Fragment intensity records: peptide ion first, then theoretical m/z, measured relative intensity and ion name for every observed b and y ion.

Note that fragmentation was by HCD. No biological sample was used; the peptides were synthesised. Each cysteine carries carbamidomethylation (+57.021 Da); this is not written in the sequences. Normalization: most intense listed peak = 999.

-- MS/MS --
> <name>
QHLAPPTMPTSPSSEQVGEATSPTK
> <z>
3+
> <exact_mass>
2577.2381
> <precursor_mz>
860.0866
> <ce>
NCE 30
m/z       Abundance assignment
-----------------------------
147.113   46        y1
266.125   103       b2
345.213   373       y3
379.209   216       b3
432.245   437       y4
450.246   342       b4
533.293   132       y5
547.299   34        b5
581.290   43        b11^2+
604.330   213       y6
709.344   553       y14^2+
733.373   107       y7
745.399   208       b7
752.860   126       y15^2+
790.394   843       y8
845.399   36        b16^2+
851.910   318       y17^2+
876.440   999       b8
889.463   373       y9
1017.521  208       y10
1065.007  140       y21^2+
1146.564  130       y11
1161.572  127       b11
1233.596  164       y12
1320.628  136       y13
1417.681  523       y14
1504.713  152       y15

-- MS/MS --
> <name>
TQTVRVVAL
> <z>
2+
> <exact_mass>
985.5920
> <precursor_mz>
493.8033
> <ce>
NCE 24
m/z       Abundance assignment
-----------------------------
132.102   156       y1
203.139   302       y2
230.114   461       b2
293.669   23        b5^2+
302.207   21        y3
331.161   48        b3
343.203   130       b6^2+
392.737   152       b7^2+
428.256   142       b8^2+
443.279   25        y8^2+
557.377   66        y5
586.331   43        b5
656.445   109       y6
685.399   141       b6
757.493   999       y7
784.468   405       b7
855.505   209       b8
885.552   11        y8

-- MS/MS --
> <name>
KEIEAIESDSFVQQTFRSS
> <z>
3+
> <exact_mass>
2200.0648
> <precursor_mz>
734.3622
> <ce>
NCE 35
m/z       Abundance assignment
-----------------------------
106.050   192       y1
193.082   192       y2
258.145   134       b2
349.183   206       y3
371.229   129       b3
496.251   238       y4
571.309   370       b5
597.299   585       y5
684.393   395       b6
725.358   702       y6
813.435   277       b7
853.416   999       y7
853.418   999       b15^2+
900.467   281       b8
952.485   354       y8
1186.585  322       y10
1249.595  166       b11

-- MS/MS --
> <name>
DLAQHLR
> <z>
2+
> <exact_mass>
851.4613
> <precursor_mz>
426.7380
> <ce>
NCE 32
m/z       Abundance assignment
-----------------------------
175.119   226       y1
229.118   365       b2
277.164   30        y4^2+
288.203   156       y2
300.155   56        b3
312.682   239       y5^2+
369.224   90        y6^2+
425.262   430       y3
428.214   7         b4
553.320   414       y4
565.273   19        b5
624.358   999       y5
678.357   5         b6
737.442   8         y6

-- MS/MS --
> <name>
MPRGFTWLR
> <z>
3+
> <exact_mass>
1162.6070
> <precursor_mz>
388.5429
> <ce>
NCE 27
m/z       Abundance assignment
-----------------------------
175.119   73        y1
237.645   4         y3^2+
288.169   7         y4^2+
288.203   74        y2
295.149   3         b5^2+
442.223   4         b4
468.264   23        y7^2+
474.282   93        y3
516.791   999       y8^2+
575.330   35        y4
589.292   26        b5
690.339   15        b6
722.398   4         y5
779.420   31        y6

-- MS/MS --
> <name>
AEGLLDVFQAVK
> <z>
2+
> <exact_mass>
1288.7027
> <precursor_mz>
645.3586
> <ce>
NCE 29
m/z       Abundance assignment
-----------------------------
147.113   131       y1
201.087   460       b2
246.181   57        y2
258.108   800       b3
317.218   125       y3
371.193   264       b4
445.277   106       y4
460.266   43        y8^2+
484.277   59        b5
516.808   6         y9^2+
545.319   19        y10^2+
592.345   277       y5
599.304   34        b6
609.840   8         y11^2+
691.414   258       y6
698.372   22        b7
806.441   865       y7
845.440   21        b8
919.525   999       y8
973.499   6         b9
1032.609  79        y9
1044.536  11        b10
1089.630  533       y10
1143.604  11        b11
1218.673  6         y11

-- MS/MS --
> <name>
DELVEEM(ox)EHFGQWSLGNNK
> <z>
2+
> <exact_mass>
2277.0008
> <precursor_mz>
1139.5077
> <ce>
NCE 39
m/z       Abundance assignment
-----------------------------
147.113   89        y1
245.077   999       b2
261.156   165       y2
358.161   469       b3
375.199   78        y3
432.220   205       y4
457.229   70        b4
545.304   75        y5
632.336   110       y6
818.416   43        y7
1003.496  71        y9
1150.564  31        y10
1416.666  31        y12

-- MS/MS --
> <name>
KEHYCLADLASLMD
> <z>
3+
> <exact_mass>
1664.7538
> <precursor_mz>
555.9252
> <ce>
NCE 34
m/z       Abundance assignment
-----------------------------
134.045   659       y1
258.145   20        b2
265.085   695       y2
359.652   18        b5^2+
378.169   22        y3
395.204   70        b3
416.195   72        b6^2+
451.713   111       b7^2+
509.227   999       b8^2+
536.238   12        y5
558.267   67        b4
565.769   939       b9^2+
601.287   596       b10^2+
644.803   437       b11^2+
701.345   55        b12^2+
718.298   63        b5
831.382   76        b6
902.419   94        b7
1017.446  234       b8
1130.530  90        b9
1201.567  34        b10
1288.599  57        b11

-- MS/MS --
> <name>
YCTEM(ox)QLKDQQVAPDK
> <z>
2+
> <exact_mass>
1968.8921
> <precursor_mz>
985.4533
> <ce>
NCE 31
m/z       Abundance assignment
-----------------------------
147.113   153       y1
262.140   59        y2
324.101   53        b2
359.193   999       y3
430.230   426       y4
554.192   41        b4
721.308   54        b11^2+
823.906   72        y14^2+
900.442   153       y8
1028.537  186       y9
1141.621  74        y10